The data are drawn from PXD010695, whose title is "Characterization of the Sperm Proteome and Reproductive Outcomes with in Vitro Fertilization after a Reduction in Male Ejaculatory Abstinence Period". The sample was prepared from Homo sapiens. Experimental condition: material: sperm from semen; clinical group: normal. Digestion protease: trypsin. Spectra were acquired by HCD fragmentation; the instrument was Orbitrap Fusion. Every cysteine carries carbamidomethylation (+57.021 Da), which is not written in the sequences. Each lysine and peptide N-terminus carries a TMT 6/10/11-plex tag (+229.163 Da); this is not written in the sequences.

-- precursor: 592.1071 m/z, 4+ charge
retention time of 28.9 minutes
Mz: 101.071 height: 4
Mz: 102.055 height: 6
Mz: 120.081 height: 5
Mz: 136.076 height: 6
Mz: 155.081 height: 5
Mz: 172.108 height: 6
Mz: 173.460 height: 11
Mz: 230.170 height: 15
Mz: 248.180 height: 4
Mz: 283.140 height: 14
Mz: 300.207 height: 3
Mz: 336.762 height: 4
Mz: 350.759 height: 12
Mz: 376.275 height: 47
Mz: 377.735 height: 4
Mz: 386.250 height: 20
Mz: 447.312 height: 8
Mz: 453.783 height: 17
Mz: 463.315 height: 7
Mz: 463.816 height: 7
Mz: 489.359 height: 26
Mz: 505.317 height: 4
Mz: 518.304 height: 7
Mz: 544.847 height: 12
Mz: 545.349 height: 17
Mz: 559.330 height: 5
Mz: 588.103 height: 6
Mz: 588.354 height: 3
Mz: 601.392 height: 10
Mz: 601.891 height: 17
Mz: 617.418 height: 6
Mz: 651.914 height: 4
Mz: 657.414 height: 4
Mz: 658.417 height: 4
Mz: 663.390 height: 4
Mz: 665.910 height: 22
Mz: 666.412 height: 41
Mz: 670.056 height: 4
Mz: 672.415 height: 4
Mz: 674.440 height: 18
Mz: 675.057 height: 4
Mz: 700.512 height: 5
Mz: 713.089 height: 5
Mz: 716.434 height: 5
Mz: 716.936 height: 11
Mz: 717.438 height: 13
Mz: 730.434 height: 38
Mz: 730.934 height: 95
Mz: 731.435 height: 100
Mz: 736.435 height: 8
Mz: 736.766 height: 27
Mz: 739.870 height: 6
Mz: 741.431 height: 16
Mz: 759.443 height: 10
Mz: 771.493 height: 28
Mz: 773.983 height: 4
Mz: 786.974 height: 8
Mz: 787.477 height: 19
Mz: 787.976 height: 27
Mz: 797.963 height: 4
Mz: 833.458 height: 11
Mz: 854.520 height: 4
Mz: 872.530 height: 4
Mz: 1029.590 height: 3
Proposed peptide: unknown
Observed mass: 2364.399 Da